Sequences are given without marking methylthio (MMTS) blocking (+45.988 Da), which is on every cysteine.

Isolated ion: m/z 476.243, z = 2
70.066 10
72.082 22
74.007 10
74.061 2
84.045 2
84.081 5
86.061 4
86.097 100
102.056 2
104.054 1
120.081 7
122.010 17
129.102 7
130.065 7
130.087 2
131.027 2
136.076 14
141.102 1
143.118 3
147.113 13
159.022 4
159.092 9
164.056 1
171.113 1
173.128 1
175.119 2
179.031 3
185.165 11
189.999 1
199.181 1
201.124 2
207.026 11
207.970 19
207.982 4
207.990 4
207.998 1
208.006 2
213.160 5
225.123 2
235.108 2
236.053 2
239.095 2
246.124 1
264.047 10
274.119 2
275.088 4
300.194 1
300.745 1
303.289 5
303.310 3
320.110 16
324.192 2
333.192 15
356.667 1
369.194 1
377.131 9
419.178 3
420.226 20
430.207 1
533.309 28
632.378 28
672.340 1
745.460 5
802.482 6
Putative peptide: CGLVLSWK (very strong, 99%)
Modifications: only the fixed ones
Chemical formula: C43H70N10O10S2
Share of listed intensity explained: 70%
Bonds covered: 7 of 7
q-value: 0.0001
From protein: RNA-binding protein 25 (Rbm25, B2RY56)
Residues whose order the peaks leave open: none
Fragment assignments:
72.082  V immonium
84.081  K-NH3 immonium
86.097  L/I immonium
122.010  a1
129.102  y1-H2O
130.087  y1-NH3
143.118  GL-CO internal
147.113  y1
159.092  W immonium
171.113  GL internal
173.128  LS-CO internal
179.031  a2
185.165  LV-CO internal
201.124  LS internal
207.026  b2
213.160  LV internal
246.124  SW-CO internal
274.119  SW internal
300.194  VLS internal
320.110  b3
333.192  y2
419.178  b4
420.226  y3
533.309  y4
632.378  y5
745.460  y6
802.482  y7

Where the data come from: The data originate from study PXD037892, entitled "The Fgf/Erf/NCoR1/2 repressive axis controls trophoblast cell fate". Source organism: Mus musculus. The sample: strain: TSGFP trophoblast stem cell line; material: trophoblast stem cells; genotype: Tbl1x-3xFlag overexpression; treatment: PD0325901; dose: 3 µM; extract: anti-FLAG co-immunoprecipitation of nuclear extract, on-bead digest; method: Q Exactive HF. Digestion enzyme: trypsin. The spectra were recorded with HCD fragmentation.